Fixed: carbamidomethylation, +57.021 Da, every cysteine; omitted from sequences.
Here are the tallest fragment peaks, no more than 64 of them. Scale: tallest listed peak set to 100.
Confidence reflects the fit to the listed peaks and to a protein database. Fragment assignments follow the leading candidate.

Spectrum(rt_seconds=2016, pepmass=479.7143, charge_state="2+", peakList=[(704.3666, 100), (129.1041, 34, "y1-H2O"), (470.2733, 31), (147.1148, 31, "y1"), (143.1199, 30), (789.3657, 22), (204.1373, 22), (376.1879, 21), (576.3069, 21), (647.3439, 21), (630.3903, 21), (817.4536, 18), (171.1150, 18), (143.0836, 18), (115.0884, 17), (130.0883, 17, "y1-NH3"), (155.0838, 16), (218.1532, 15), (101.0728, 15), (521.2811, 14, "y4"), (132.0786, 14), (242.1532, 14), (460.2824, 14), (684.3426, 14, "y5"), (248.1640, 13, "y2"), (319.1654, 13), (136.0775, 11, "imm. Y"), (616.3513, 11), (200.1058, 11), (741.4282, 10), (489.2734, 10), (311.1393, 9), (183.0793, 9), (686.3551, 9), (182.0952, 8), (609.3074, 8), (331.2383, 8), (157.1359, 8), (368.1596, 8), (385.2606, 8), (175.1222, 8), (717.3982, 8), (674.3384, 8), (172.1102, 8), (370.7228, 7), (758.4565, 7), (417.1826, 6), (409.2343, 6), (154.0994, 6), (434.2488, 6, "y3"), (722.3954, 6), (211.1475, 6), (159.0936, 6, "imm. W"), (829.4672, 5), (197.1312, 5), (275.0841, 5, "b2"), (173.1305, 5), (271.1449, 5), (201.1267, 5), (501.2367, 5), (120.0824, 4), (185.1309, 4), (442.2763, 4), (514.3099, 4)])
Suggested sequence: NCYSWTK (confidence 0.90)
Modifications: only the fixed ones
Theoretical neutral mass: 957.4015 Da
Species: Carnobacterium maltaromaticum
Order taken from the database: N1-C2
Apparently also in the isolation window: QAQGIELAK/2 at m/z 479.28, with b2 200.1058, y2 218.1532, y3 331.2383, y4 460.2824, y6 630.3903, y7 758.4565

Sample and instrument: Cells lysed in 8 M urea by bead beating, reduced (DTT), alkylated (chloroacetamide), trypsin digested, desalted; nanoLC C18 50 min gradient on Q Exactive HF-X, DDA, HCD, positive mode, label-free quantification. Conditions of this sample: material: bacterial cells; medium: meat simulation medium; time: exponential growth phase. The peptides come from proteins digested with trypsin. Which instrument and fragmentation? Q Exactive HF-X and HCD.